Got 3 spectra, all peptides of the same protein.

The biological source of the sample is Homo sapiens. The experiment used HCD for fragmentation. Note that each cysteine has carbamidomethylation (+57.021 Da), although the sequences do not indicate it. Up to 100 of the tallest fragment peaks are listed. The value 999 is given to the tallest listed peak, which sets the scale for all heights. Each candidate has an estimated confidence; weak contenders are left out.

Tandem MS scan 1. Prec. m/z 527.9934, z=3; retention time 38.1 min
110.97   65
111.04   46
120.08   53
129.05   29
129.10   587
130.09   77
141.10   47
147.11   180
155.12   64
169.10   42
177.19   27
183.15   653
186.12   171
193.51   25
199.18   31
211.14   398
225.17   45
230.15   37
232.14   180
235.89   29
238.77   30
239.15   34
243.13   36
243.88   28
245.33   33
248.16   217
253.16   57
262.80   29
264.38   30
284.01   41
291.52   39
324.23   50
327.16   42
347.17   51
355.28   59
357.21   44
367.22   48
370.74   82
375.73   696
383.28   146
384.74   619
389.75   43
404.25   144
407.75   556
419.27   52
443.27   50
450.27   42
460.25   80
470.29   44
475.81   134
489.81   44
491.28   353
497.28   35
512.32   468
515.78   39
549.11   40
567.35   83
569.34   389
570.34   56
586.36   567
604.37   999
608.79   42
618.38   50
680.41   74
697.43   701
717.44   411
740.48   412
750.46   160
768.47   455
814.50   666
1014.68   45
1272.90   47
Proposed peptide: RLIEGKAPIISGVTK
Confidence: 0.99
What each peak is: 147.11 [y1], 248.16 [y2], 404.25 [y4], 491.28 [y5], 604.37 [y6], 717.44 [y7], 814.50 [y8], 407.75 [y8 2+], 443.27 [y9 2+], 383.28 [b3], 512.32 [b4], 569.34 [b5], 697.43 [b6], 768.47 [b7], 384.74 [b7 2+], 489.81 [b9 2+], 618.38 [b12 2+], 129.10 [y1-H2O], 130.09 [y1-NH3], 230.15 [y2-H2O], 253.16 [b2-NH3], 680.41 [b6-NH3], 750.46 [b7-H2O], 375.73 [b7-H2O 2+], 355.28 [a3], 740.48 [a7], 141.10 [internal-AP-CO], 169.10 [internal-AP], 183.15 [internal-PI-CO], 186.12 [internal-GK], 211.14 [internal-PI], 243.13 [internal-IE], 324.23 [internal-PII], 357.21 [internal-ISGV], 567.35 [internal-PIISGV]

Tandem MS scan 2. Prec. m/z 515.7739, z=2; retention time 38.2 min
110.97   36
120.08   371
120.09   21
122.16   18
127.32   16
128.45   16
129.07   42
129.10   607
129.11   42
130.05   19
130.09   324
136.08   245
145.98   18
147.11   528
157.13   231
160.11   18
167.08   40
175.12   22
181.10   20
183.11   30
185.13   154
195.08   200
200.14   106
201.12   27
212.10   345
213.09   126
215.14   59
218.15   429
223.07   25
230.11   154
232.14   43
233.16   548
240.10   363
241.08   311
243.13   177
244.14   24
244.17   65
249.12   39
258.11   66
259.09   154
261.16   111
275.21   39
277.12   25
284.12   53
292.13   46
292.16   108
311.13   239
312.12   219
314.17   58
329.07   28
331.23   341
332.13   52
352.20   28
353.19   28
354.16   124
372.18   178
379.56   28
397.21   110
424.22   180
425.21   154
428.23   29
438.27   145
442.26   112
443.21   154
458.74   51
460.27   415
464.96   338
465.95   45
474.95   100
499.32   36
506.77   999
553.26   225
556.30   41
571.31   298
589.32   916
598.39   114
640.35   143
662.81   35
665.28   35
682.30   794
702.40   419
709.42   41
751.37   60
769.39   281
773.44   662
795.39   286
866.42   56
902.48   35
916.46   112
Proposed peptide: QEALEELAK
Confidence: 0.99
What each peak is: 147.11 [y1], 218.15 [y2], 331.23 [y3], 460.27 [y4], 589.32 [y5], 702.40 [y6], 773.44 [y7], 902.48 [y8], 258.11 [b2], 129.10 [y1-H2O], 130.09 [y1-NH3], 200.14 [y2-H2O], 201.12 [y2-NH3], 442.26 [y4-H2O], 571.31 [y5-H2O], 240.10 [b2-H2O], 241.08 [b2-NH3], 311.13 [b3-H2O], 312.12 [b3-NH3], 424.22 [b4-H2O], 425.21 [b4-NH3], 553.26 [b5-H2O], 682.30 [b6-H2O], 795.39 [b7-H2O], 866.42 [b8-H2O], 230.11 [a2], 506.77 [precursor-H2O 2+], 157.13 [internal-AL-CO], 185.13 [internal-AL], 215.14 [internal-LE-CO], 243.13 [internal-LE], 259.09 [internal-EE], 314.17 [internal-EAL], 354.16 [internal-LEE-H2O], 372.18 [internal-LEE], 443.21 [internal-EALE]

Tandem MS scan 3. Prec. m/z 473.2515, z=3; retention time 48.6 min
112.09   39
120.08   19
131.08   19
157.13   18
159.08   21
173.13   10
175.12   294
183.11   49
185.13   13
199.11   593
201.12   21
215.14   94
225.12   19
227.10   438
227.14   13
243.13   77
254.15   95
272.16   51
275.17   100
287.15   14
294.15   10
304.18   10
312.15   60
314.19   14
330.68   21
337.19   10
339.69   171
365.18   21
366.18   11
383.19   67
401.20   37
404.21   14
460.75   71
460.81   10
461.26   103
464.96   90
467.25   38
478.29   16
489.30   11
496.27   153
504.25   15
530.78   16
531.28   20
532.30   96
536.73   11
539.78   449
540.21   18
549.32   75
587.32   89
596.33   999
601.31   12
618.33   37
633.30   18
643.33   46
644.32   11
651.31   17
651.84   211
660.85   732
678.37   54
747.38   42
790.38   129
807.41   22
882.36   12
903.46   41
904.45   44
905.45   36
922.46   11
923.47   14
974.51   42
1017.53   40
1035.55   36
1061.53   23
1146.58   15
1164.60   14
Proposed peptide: PELSALEEAFRR
Confidence: 0.99
What each peak is: 175.12 [y1], 478.29 [y3], 549.32 [y4], 275.17 [y4 2+], 678.37 [y5], 339.69 [y5 2+], 807.41 [y6], 404.21 [y6 2+], 496.27 [y8 2+], 539.78 [y9 2+], 596.33 [y10 2+], 660.85 [y11 2+], 227.10 [b2], 314.19 [y2-NH3], 461.26 [y3-NH3], 532.30 [y4-NH3], 330.68 [y5-H2O 2+], 790.38 [y6-NH3], 903.46 [y7-NH3], 974.51 [y8-NH3], 1061.53 [y9-NH3], 530.78 [y9-H2O 2+], 587.32 [y10-H2O 2+], 651.84 [y11-H2O 2+], 199.11 [a2], 467.25 [precursor-H2O 3+], 131.08 [internal-SA-CO], 157.13 [internal-AL-CO], 159.08 [internal-SA], 173.13 [internal-LS-CO], 183.11 [internal-LS-H2O], 185.13 [internal-AL], 201.12 [internal-LS], 215.14 [internal-EL-CO], 225.12 [internal-EL-H2O], 243.13 [internal-EL], 254.15 [internal-LSA-H2O], 272.16 [internal-LSA], 401.20 [internal-ELSA], 504.25 [internal-EAFR], 112.09 [R-NH3 immonium], 120.08 [F immonium]

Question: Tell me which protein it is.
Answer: Tubulin polymerization-promoting protein (TPPP, O94811).

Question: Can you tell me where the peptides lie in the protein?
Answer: PELSALEEAFRR (46-57), QEALEELAK (117-125), RLIEGKAPIISGVTK (142-156).

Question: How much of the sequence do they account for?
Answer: 16% of the sequence (36 out of 219 residues).